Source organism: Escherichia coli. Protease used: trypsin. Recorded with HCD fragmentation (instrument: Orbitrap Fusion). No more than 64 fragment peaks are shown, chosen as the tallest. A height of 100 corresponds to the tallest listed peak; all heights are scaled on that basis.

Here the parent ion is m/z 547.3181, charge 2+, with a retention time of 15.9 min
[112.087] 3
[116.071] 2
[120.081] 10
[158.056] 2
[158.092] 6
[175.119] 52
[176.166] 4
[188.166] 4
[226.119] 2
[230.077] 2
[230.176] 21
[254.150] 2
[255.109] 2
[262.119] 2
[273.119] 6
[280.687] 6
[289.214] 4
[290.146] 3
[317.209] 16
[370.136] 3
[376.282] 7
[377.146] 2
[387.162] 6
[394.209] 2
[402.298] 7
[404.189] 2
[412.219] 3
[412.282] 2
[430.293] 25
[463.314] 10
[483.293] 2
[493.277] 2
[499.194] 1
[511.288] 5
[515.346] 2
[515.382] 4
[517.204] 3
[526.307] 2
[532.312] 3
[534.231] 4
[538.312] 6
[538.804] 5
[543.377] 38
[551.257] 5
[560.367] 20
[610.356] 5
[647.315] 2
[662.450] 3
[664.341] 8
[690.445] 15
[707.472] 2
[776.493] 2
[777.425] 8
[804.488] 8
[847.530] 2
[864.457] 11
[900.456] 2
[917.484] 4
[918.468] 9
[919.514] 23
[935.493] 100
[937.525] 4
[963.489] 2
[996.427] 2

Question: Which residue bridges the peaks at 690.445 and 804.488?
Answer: The distance between the peaks is 114.043, which fits the residue mass of asparagine (N), 114.043.

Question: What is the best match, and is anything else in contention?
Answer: [TMT6plex]-SILFNDR - near certain, 99%

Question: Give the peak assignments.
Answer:
y1 175.119
b6 919.514
b4 690.445
imm(F) 120.081
y5 664.341
y6 777.425
b5 804.488
y3-NH3 387.162
y2-NH3 273.119
precursor-H2O^2+ 538.312
y1-NH3 158.092
y4 551.257
precursor-NH3^2+ 538.804
y4-NH3 534.231
y2 290.146
imm(R-NH3) 112.087
FND internal 377.146
y3 404.189
FN internal 262.119
ND internal 230.077
y5-NH3 647.315

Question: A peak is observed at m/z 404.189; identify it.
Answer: m/z 404.189 is y3: the last 3 residues (NDR), charge 1+.